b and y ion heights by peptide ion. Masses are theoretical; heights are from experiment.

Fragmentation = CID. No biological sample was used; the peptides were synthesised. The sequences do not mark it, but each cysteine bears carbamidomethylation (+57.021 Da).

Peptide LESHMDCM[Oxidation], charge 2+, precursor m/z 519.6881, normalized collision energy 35
(166.053 27) "y1"
(243.134 39) "b2"
(326.084 68) "y2"
(330.166 4) "b3"
(357.150 1) "b6^2"
(398.625 3) "y6^2"
(437.165 22) "b7^2"
(441.111 30) "y3"
(463.146 12) "y7^2"
(467.225 38) "b4"
(572.151 15) "y4"
(598.265 24) "b5"
(709.210 8) "y5"
(713.292 100) "b6"
(796.242 92) "y6"
(873.323 74) "b7"
(925.285 11) "y7"

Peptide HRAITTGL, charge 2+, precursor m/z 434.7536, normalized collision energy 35
(132.102 6) "y1"
(189.123 24) "y2"
(239.648 3) "b4^2"
(290.171 27) "y3"
(294.167 18) "b2"
(340.696 49) "b6^2"
(365.204 6) "b3"
(366.224 1) "y7^2"
(369.206 70) "b7^2"
(391.219 37) "y4"
(478.288 100) "b4"
(504.303 2) "y5"
(575.340 5) "y6"
(579.336 26) "b5"
(680.384 22) "b6"
(731.441 8) "y7"
(737.405 29) "b7"

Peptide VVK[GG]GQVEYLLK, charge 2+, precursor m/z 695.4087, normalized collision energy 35
(260.197 3) "y2"
(373.281 4) "y3"
(427.740 3) "b7^2"
(441.282 22) "b3"
(498.303 2) "b4"
(536.344 7) "y4"
(565.814 1) "b9^2"
(596.340 100) "y9^2"
(626.362 3) "b5"
(645.874 31) "y10^2"
(665.387 9) "y5"
(725.430 4) "b6"
(764.455 5) "y6"
(854.473 3) "b7"
(892.514 4) "y7"
(949.535 57) "y8"
(1017.536 3) "b8"
(1130.620 3) "b9"
(1191.673 8) "y9"
(1243.704 6) "b10"

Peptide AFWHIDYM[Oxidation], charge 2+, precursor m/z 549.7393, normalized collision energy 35
(166.053 17) "y1"
(219.113 16) "b2"
(329.117 58) "y2"
(385.685 4) "b6^2"
(405.192 3) "b3"
(440.687 4) "y6^2"
(444.144 17) "y3"
(467.216 7) "b7^2"
(514.221 25) "y7^2"
(542.251 9) "b4"
(557.228 5) "y4"
(655.335 30) "b5"
(694.286 14) "y5"
(770.362 86) "b6"
(880.366 73) "y6"
(933.425 100) "b7"

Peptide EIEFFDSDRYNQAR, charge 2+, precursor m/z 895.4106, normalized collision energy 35
(372.177 3) "b3"
(374.215 2) "y3"
(461.728 1) "y7^2"
(488.258 7) "y4"
(505.244 100) "y8^2"
(519.245 2) "b4"
(562.758 6) "y9^2"
(636.292 5) "y10^2"
(651.321 26) "y5"
(666.313 1) "b5"
(709.826 61) "y11^2"
(774.347 7) "y12^2"
(781.340 4) "b6"
(807.422 39) "y6"
(808.355 8) "b13^2"
(830.889 48) "y13^2"
(868.372 5) "b7"
(983.399 5) "b8"
(1009.481 11) "y8"
(1124.508 1) "y9"
(1139.500 5) "b9"
(1302.564 3) "b10"
(1416.607 3) "b11"
(1544.665 3) "b12"
(1615.702 9) "b13"

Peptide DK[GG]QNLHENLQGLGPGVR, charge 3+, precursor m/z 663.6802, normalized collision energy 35
(243.145 3) "y5^2"
(243.619 7) "b3^2"
(299.687 5) "y6^2"
(300.640 4) "b4^2"
(331.209 2) "y3"
(358.172 9) "b2"
(392.227 12) "y8^2"
(425.712 3) "b6^2"
(428.262 34) "y4"
(448.769 5) "y9^2"
(485.283 96) "y5"
(486.231 21) "b3"
(490.233 10) "b7^2"
(505.791 1) "y10^2"
(547.255 18) "b8^2"
(570.312 4) "y11^2"
(598.367 24) "y6"
(600.274 3) "b4"
(603.797 69) "b9^2"
(638.841 48) "y12^2"
(655.389 100) "y7"
(667.826 1) "b10^2"
(695.383 10) "y13^2"
(696.337 21) "b11^2"
(713.358 12) "b5"
(752.405 74) "y14^2"
(781.390 34) "b13^2"
(783.447 47) "y8"
(816.434 40) "y15^2"
(829.916 2) "b14^2"
(850.417 6) "b6"
(858.427 5) "b15^2"
(896.531 9) "y9"
(907.961 8) "b16^2"
(937.503 19) "y16^2"
(979.459 3) "b7"
(1010.574 3) "y10"
(1093.502 4) "b8"
(1139.617 2) "y11"
(1206.586 7) "b9"

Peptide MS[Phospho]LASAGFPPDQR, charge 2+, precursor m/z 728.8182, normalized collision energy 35
(303.178 9) "y2"
(412.130 2) "b3"
(418.204 2) "y3"
(483.167 4) "b4"
(515.257 4) "y4"
(570.199 2) "b5"
(579.799 2) "y11^2"
(612.310 100) "y5"
(641.236 3) "b6"
(663.298 1) "y12^2"
(698.258 5) "b7"
(759.378 7) "y6"
(816.400 17) "y7"
(845.326 4) "b8"
(887.437 8) "y8"
(974.469 9) "y9"
(1045.506 3) "y10"
(1154.459 4) "b11"
(1282.517 1) "b12"

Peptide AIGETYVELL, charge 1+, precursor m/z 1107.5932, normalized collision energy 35
(635.304 7) "b6"
(636.360 3) "y5"
(734.372 20) "b7"
(737.408 2) "y6"
(863.415 56) "b8"
(866.451 1) "y7"
(923.472 5) "y8"
(976.499 100) "b9"
(1036.556 2) "y9"

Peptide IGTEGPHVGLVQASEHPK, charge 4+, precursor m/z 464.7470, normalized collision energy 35
(171.113 3) "b2"
(244.166 6) "y2"
(299.153 4) "y5^2"
(334.672 5) "y6^2"
(381.224 3) "y3"
(398.701 5) "y7^2"
(401.203 1) "b4"
(434.570 1) "y12^3"
(448.235 1) "y8^2"
(481.259 8) "b10^2"
(485.928 11) "y14^3"
(510.267 5) "y4"
(528.943 8) "y15^3"
(530.793 18) "b11^2"
(533.288 3) "y10^2"
(538.274 6) "b16^3"
(555.277 2) "b6"
(562.625 44) "y16^3"
(570.625 7) "b17^3"
(581.632 100) "y17^3"
(594.822 8) "b12^2"
(597.299 17) "y5"
(630.341 2) "b13^2"
(668.336 24) "y6"
(728.389 5) "y14^2"
(792.910 1) "y15^2"
(796.395 2) "y7"

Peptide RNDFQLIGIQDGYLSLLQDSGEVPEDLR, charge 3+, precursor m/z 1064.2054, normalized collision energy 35
(403.230 2) "y3"
(629.325 76) "y5"
(661.305 2) "b5"
(728.394 17) "y6"
(760.878 3) "b13^2"
(774.389 4) "b6"
(779.391 1) "y14^2"
(817.420 2) "b14^2"
(857.436 4) "y7"
(860.936 3) "b15^2"
(887.473 16) "b7"
(914.458 9) "y8"
(917.465 8) "y16^2"
(944.495 3) "b8"
(945.976 3) "y17^2"
(974.020 6) "b17^2"
(1001.490 10) "y9"
(1003.489 2) "y18^2"
(1038.050 10) "b18^2"
(1095.563 5) "b19^2"
(1116.517 12) "y10"
(1124.061 2) "y20^2"
(1139.079 3) "b20^2"
(1152.571 7) "y21^2"
(1167.590 3) "b21^2"
(1185.637 3) "b10"
(1209.113 3) "y22^2"
(1232.111 20) "b22^2"
(1244.575 10) "y11"
(1265.655 3) "y23^2"
(1281.645 100) "b23^2"
(1300.664 4) "b11"
(1329.685 1) "y24^2"
(1330.172 2) "b24^2"
(1357.659 8) "y12"
(1394.693 3) "b25^2"
(1452.207 2) "b26^2"
(1460.732 1) "y26^2"
(1470.743 2) "y13"
(1508.749 5) "b27^2"
(1520.749 2) "b13"
(1557.776 4) "y14"
(1633.833 2) "b14"
(1833.923 2) "y16"

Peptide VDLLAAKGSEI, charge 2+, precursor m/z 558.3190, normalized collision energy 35
(215.103 7) "b2"
(261.145 3) "y2"
(267.150 2) "y5^2"
(328.187 30) "b3"
(356.224 21) "b7^2"
(384.734 10) "b8^2"
(405.198 8) "y4"
(428.250 3) "b9^2"
(441.271 31) "b4"
(451.271 30) "y9^2"
(492.772 30) "b10^2"
(508.785 3) "y10^2"
(512.308 30) "b5"
(533.293 25) "y5"
(583.345 20) "b6"
(604.330 59) "y6"
(675.367 100) "y7"
(711.440 13) "b7"
(768.461 2) "b8"
(788.451 36) "y8"
(855.493 11) "b9"
(901.535 23) "y9"
(984.536 36) "b10"
(1016.562 3) "y10"

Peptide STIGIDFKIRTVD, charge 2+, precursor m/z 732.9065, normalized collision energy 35
(302.171 2) "b3"
(359.193 10) "b4"
(431.737 1) "b8^2"
(439.758 3) "y7^2"
(472.277 9) "b5"
(488.279 2) "b9^2"
(490.262 25) "y4"
(497.272 4) "y8^2"
(553.814 7) "y9^2"
(566.330 15) "b10^2"
(582.325 41) "y10^2"
(587.304 11) "b6"
(603.346 28) "y5"
(616.854 24) "b11^2"
(638.867 48) "y11^2"
(666.388 100) "b12^2"
(689.390 33) "y12^2"
(862.467 6) "b8"
(878.509 35) "y7"
(975.551 17) "b9"
(993.536 48) "y8"
(1106.620 8) "y9"
(1131.652 10) "b10"
(1163.642 21) "y10"
(1276.726 3) "y11"

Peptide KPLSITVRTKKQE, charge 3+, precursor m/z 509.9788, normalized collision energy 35
(213.639 2) "b4^2"
(276.119 2) "y2"
(404.214 5) "y3"
(495.291 2) "y8^2"
(498.814 28) "b9^2"
(551.833 4) "y9^2"
(562.861 5) "b10^2"
(595.349 11) "y10^2"
(626.909 20) "b11^2"
(633.357 1) "y5"
(651.891 32) "y11^2"
(690.938 2) "b12^2"
(700.417 100) "y12^2"
(789.458 1) "y6"
(989.574 1) "y8"
(996.620 4) "b9"
(1124.715 2) "b10"

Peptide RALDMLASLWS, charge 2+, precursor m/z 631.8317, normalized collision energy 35
(292.129 12) "y2"
(405.213 2) "y3"
(429.729 2) "b8^2"
(456.257 2) "b4"
(486.271 10) "b9^2"
(492.245 5) "y4"
(563.282 4) "y5"
(579.310 100) "b10^2"
(587.297 6) "b5"
(676.366 1) "y6"
(700.381 6) "b6"
(771.418 13) "b7"
(858.450 9) "b8"
(971.534 60) "b9"